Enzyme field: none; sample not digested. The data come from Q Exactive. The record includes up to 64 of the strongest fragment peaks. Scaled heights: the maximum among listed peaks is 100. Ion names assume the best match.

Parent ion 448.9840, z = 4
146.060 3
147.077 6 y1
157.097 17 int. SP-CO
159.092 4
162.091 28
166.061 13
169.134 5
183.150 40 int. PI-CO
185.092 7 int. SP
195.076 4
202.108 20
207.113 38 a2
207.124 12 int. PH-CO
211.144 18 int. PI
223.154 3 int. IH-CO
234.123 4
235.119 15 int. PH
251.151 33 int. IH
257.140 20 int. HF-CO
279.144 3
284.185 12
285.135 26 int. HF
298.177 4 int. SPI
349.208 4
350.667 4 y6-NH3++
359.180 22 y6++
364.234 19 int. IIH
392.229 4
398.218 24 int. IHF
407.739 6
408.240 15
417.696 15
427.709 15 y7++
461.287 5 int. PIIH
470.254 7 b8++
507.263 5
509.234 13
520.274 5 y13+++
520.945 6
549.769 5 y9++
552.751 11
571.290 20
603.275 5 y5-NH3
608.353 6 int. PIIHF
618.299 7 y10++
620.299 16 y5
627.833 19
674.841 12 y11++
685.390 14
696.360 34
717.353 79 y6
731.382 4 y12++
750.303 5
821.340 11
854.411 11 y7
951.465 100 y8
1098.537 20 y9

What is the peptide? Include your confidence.
FSPIIHFPHPSRTEQ (confident, 99%)

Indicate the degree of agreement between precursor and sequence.
The m/z calculates to 448.9837, so the error is +0.7 ppm.

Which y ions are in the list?
y1, y5, y6, y7, y8, y9, y10, y11, y12 and y13.

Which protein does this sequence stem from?
Torsin-2A (Tor2a, Q8R1J9, Mus musculus), residues 123 to 137.